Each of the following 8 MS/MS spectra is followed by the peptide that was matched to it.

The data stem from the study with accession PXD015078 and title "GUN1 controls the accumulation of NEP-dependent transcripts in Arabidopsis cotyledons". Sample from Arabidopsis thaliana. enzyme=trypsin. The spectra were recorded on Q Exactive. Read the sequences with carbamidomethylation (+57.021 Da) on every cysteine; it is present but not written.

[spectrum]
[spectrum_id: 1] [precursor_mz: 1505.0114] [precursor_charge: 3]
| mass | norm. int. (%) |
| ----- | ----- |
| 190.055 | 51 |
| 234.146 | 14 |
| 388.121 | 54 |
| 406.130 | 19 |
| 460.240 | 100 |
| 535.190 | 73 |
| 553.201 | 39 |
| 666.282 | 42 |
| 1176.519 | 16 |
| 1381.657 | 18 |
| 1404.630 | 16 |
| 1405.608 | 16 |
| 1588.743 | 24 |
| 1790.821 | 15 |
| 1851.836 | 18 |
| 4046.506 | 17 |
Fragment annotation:
- y(2), 234.146
- y(4), 460.240
- y(10), 1176.519
- y(12), 1404.630
- y(14), 1588.743
- y(16), 1790.821
- b(1), 190.055
- b(3), 406.130
- b(4), 553.201
- b(5), 666.282
- b(24)++, 1405.608
- b(3)-H2O, 388.121
- b(4)-H2O, 535.190
Rank 1: (ac)-M(ox)ESFLFTSESVNEGHPDKLCDQISDAILDACLEQDPESK
Confidence: 0.90
Could also be: -
Theoretical neutral mass: 4511.9931 Da | Precursor mass error: +4.3 ppm | Cleavages seen: 11 of 38

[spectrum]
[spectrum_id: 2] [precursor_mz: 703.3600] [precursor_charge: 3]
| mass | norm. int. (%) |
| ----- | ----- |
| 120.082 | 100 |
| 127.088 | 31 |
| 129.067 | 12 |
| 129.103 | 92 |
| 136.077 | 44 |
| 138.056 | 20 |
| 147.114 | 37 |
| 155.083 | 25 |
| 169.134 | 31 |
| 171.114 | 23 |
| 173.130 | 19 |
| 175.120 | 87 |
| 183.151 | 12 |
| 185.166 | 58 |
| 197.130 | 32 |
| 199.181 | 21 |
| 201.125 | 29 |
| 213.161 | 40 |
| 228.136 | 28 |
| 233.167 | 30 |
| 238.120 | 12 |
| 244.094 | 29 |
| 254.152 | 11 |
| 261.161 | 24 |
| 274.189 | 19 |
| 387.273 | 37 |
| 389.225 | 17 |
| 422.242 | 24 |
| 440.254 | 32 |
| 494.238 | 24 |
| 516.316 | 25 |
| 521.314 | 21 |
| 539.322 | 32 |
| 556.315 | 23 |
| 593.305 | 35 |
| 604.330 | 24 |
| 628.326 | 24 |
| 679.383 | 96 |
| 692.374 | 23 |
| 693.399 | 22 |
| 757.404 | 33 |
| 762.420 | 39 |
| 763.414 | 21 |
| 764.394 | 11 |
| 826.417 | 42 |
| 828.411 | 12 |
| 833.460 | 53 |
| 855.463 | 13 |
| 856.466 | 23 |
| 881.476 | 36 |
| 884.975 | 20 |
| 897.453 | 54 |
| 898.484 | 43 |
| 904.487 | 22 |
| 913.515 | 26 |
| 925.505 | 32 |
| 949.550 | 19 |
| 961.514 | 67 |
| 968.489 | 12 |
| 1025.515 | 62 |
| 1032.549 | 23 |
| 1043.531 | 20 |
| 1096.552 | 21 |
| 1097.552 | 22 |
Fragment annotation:
- y(1), 175.120
- y(2), 274.189
- y(3), 387.273
- y(4), 516.316
- y(5), 679.383
- y(6), 826.417
- y(7), 897.453
- y(8), 968.489
- y(9), 1025.515
- y(10), 1096.552
- b(5), 440.254
- b(6), 539.322
- b(10), 881.476
- y(6)-CH4SO, 762.420
- y(7)-CH4SO, 833.460
- y(9)-CH4SO, 961.514
- y(10)-CH4SO, 1032.549
- b(5)-H2O, 422.242
- b(6)-H2O, 521.314
- int(ADG), 244.094
- int(GPV), 254.152
- imm Y, 136.077
- y(10) 13C, 1097.552
Rank 1: VSGPVVVADGMAGAAM(ox)YELVR
Confidence: 0.99
Could also be: -
Theoretical neutral mass: 2107.0442 Da | Precursor mass error: +6.6 ppm | Cleavages seen: 13 of 20

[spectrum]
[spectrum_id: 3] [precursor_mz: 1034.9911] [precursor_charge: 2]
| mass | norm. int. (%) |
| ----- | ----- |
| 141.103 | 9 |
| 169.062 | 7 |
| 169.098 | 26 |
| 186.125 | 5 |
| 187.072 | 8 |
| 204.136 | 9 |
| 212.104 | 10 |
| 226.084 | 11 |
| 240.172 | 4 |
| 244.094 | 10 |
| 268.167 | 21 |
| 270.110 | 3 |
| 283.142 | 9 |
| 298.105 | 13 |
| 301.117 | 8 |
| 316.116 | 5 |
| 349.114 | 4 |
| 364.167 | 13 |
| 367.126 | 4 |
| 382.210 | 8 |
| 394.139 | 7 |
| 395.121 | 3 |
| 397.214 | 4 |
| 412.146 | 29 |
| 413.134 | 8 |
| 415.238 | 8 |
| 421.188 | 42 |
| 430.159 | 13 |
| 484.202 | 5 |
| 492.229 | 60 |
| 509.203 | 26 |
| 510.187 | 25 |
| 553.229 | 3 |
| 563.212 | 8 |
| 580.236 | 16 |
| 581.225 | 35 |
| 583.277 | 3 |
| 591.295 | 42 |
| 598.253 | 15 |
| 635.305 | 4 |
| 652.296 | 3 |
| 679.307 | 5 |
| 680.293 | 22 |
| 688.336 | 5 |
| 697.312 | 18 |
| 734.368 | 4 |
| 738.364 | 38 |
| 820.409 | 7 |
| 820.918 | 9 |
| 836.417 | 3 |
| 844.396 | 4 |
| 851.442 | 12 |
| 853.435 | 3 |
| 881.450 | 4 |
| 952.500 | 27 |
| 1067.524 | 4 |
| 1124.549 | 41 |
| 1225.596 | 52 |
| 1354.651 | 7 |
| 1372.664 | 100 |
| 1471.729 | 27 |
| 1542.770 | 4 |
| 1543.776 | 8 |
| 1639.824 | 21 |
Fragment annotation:
- y(2), 204.136
- y(3), 364.167
- y(4), 421.188
- y(5), 492.229
- y(6), 591.295
- y(7), 738.364
- y(8), 851.442
- y(9), 952.500
- y(10), 1067.524
- y(11), 1124.549
- y(12), 1225.596
- y(13), 1372.664
- y(14), 1471.729
- y(15), 1542.770
- y(16), 1639.824
- y(16)++, 820.409
- b(2), 187.072
- b(3), 316.116
- b(4), 430.159
- b(6), 598.253
- b(7), 697.312
- b(8), 844.396
- y(2)-H2O, 186.125
- y(13)-H2O, 1354.651
- b(2)-H2O, 169.062
- b(3)-H2O, 298.105
- b(4)-H2O, 412.146
- b(4)-NH3, 413.134
- b(5)-H2O, 509.203
- b(5)-NH3, 510.187
- b(6)-H2O, 580.236
- b(6)-NH3, 581.225
- b(7)-H2O, 679.307
- b(7)-NH3, 680.293
- int(PA-CO), 141.103
- int(PA), 169.098
- int(NP), 212.104
- int(EN-H2O), 226.084
- int(EN), 244.094
- int(PAV), 268.167
- int(NPA), 283.142
- int(GEN), 301.117
- int(NPAV), 382.210
- int(PAVF), 415.238
- y(16)++ 13C, 820.918
Rank 1: EGENPAVFTGDTLFVAGCGK
Confidence: 0.99
Could also be: -
Theoretical neutral mass: 2067.9572 Da | Precursor mass error: +5.1 ppm | Cleavages seen: 17 of 19

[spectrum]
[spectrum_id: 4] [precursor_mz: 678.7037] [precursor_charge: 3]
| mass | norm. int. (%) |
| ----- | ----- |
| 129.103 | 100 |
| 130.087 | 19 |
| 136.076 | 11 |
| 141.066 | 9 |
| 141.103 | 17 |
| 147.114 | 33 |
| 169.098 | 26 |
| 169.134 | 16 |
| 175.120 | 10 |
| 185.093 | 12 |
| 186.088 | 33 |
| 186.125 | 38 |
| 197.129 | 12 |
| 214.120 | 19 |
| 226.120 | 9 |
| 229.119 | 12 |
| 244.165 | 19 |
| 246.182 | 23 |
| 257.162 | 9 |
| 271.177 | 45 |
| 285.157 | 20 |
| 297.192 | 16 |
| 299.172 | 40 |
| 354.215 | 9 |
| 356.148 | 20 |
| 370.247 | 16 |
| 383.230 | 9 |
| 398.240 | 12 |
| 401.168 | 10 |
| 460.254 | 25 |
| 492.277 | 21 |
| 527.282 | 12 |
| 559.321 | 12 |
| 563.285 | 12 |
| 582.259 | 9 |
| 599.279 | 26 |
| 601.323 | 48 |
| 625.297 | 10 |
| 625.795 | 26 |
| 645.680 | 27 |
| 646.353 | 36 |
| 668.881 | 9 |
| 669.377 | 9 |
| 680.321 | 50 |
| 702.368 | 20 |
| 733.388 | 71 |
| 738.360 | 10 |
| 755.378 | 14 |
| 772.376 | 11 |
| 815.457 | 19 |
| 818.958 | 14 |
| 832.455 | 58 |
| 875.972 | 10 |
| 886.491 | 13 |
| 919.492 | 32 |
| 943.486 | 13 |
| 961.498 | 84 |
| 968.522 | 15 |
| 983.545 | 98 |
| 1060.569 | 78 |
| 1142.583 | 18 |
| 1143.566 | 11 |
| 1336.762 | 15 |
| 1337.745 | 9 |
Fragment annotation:
- y(1), 147.114
- y(2), 246.182
- y(5), 601.323
- y(6), 702.368
- y(7), 815.457
- y(8), 886.491
- y(9), 983.545
- y(9)++, 492.277
- y(13), 1336.762
- y(13)++, 668.881
- y(16)++, 818.958
- y(17)++, 875.972
- y(18)++, 919.492
- y(19)+++, 645.680
- b(2), 197.129
- b(6), 599.279
- b(8), 755.378
- y(1)-H2O, 129.103
- y(1)-NH3, 130.087
- b(6)-NH3, 582.259
- a(2), 169.134
- int(GPA), 226.120
- int(PAK), 297.192
- int(GPAK), 354.215
- int(PEE), 356.148
- int(PALT), 383.230
- y(13)++ 13C, 669.377
Rank 1: VPSNSNVGPAKPALTPEEVK
Confidence: 0.99
Could also be: -
Theoretical neutral mass: 2033.0793 Da | Precursor mass error: +4.9 ppm | Cleavages seen: 14 of 19

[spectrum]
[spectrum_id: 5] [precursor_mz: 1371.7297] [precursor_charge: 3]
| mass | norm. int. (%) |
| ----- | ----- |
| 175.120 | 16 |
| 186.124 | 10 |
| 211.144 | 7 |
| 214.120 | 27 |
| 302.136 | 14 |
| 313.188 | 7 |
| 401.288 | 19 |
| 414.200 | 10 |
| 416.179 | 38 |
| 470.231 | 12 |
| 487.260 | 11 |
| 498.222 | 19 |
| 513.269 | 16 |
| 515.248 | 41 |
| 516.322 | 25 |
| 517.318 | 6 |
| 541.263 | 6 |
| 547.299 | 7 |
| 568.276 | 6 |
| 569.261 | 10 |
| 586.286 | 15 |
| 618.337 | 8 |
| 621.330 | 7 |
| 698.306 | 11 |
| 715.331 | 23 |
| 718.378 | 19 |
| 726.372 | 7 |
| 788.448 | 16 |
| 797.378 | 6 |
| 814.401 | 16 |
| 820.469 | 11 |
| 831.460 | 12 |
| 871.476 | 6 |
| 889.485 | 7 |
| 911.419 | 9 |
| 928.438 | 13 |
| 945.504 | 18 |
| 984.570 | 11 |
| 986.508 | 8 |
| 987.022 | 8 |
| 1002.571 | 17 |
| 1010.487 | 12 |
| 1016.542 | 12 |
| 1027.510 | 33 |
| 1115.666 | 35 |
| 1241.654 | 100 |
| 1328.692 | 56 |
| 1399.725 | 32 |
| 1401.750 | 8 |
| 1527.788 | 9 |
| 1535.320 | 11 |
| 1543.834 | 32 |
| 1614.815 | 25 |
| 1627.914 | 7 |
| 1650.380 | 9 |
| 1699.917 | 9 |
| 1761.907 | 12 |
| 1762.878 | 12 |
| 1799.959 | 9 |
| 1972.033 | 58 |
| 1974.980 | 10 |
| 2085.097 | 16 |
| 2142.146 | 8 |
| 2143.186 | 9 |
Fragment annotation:
- y(1), 175.120
- y(3), 401.288
- y(4), 516.322
- y(6), 718.378
- y(7), 831.460
- y(8), 945.504
- y(9), 1016.542
- y(11), 1241.654
- y(11)++, 621.330
- y(12), 1328.692
- y(13), 1399.725
- y(14), 1527.788
- y(15), 1614.815
- y(16), 1761.907
- y(18), 1972.033
- y(18)++, 986.508
- y(19), 2085.097
- y(30)++, 1543.834
- y(32)++, 1650.380
- y(33)++, 1699.917
- y(35)++, 1799.959
- b(3), 302.136
- b(4), 416.179
- b(5), 515.248
- b(6), 586.286
- b(7), 715.331
- b(8), 814.401
- b(9), 928.438
- b(10), 1027.510
- b(22), 2142.146
- y(30)-NH3++, 1535.320
- b(5)-NH3, 498.222
- b(6)-H2O, 568.276
- b(6)-NH3, 569.261
- b(7)-NH3, 698.306
- b(8)-NH3, 797.378
- b(9)-NH3, 911.419
- b(10)-NH3, 1010.487
- int(VN-CO), 186.124
- int(LP), 211.144
- int(VN), 214.120
- int(VNV), 313.188
- int(NVAE), 414.200
- int(PVVGGH), 547.299
Rank 1: SDVNVAEVNVPVVGGHAGITILPLFSQASPQANLSDDLIR
Confidence: 0.99
Could also be: -
Theoretical neutral mass: 4112.1542 Da | Precursor mass error: +3.2 ppm | Cleavages seen: 23 of 39

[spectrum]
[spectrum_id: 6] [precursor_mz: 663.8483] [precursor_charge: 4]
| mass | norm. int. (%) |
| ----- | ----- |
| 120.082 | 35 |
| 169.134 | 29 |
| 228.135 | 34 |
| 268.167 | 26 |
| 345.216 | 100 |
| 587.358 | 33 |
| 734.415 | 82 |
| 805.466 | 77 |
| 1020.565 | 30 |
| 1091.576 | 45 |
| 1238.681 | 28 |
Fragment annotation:
- y(3), 345.216
- y(6), 587.358
- y(7), 734.415
- y(8), 805.466
- y(10), 1020.565
- y(11), 1091.576
- y(12), 1238.681
- b(2), 228.135
- int(PVA), 268.167
- imm F, 120.082
Rank 1: INLTPVALMEATCFANTAFGGKPTK
Confidence: 0.90
Could also be: -
Theoretical neutral mass: 2651.3451 Da | Precursor mass error: +7.1 ppm | Cleavages seen: 8 of 24

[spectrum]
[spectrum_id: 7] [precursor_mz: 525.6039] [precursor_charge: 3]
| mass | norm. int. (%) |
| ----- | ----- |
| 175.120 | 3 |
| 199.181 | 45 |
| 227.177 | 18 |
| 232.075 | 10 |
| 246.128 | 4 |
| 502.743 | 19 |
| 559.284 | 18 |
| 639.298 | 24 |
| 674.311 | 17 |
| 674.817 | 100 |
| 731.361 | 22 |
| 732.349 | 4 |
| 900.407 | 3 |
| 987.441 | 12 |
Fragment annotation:
- y(1), 175.120
- y(6), 674.311
- y(9)++, 502.743
- y(10)++, 559.284
- y(11)++, 639.298
- y(12)++, 674.817
- y(13)++, 731.361
- b(2), 227.177
- y(8)-NH3, 900.407
- y(9)-NH3, 987.441
- a(2), 199.181
- int(AC), 232.075
Rank 1: LLACISSRPGQCGR
Confidence: 0.99
Could also be: -
Theoretical neutral mass: 1573.7817 Da | Precursor mass error: +5.2 ppm | Cleavages seen: 7 of 13

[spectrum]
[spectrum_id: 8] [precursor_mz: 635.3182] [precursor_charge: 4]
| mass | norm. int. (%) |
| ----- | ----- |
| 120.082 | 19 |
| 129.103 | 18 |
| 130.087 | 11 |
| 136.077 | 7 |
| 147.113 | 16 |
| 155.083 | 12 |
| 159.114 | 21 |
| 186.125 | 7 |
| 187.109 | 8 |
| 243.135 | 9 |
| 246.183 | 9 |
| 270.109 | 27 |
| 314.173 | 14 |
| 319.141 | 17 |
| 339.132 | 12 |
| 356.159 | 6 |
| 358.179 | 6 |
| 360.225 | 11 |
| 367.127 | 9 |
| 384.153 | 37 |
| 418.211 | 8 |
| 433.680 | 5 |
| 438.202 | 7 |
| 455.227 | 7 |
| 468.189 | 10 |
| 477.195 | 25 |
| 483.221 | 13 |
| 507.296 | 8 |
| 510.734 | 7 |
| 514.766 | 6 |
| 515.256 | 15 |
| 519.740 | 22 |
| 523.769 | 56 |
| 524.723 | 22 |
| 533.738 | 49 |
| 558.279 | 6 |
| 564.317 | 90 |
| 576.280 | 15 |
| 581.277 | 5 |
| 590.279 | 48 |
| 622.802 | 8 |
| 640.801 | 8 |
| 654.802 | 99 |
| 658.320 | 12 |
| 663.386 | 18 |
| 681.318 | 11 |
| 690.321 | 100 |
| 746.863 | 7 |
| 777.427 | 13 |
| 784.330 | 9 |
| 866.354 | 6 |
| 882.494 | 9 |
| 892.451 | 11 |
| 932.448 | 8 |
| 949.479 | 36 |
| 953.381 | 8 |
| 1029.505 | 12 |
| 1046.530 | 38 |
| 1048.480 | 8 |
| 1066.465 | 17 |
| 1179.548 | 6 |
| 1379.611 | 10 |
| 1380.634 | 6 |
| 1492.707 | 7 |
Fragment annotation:
- y(1), 147.113
- y(2), 246.183
- y(3), 360.225
- y(4), 507.296
- y(5), 564.317
- y(6), 663.386
- y(7), 777.427
- y(8), 892.451
- y(9), 949.479
- y(10), 1046.530
- y(10)++, 523.769
- b(2), 187.109
- b(7), 866.354
- b(7)++, 433.680
- b(8), 953.381
- b(8)++, 477.195
- b(9), 1066.465
- b(9)++, 533.738
- b(9)+++, 356.159
- b(10), 1179.548
- b(10)++, 590.279
- b(11)++, 654.802
- b(12)++, 690.321
- b(13), 1492.707
- b(13)++, 746.863
- y(1)-H2O, 129.103
- y(1)-NH3, 130.087
- y(9)-NH3, 932.448
- y(10)-NH3, 1029.505
- y(10)-H2O++, 514.766
- y(10)-NH3++, 515.256
- b(8)-H2O++, 468.189
- b(10)-H2O++, 581.277
- b(12)-H2O++, 681.318
- a(2), 159.114
- int(PG), 155.083
- int(LE), 243.135
- int(PGD), 270.109
- int(LEA), 314.173
- int(GFN), 319.141
- int(PGDN), 384.153
- int(NVGF), 418.211
- int(PGDNV), 483.221
- imm F, 120.082
Rank 1: SVEM(ox)HHESLLEALPGDNVGFNVK
Confidence: 0.99
Could also be: -
Theoretical neutral mass: 2537.2220 Da | Precursor mass error: +8.5 ppm | Cleavages seen: 17 of 22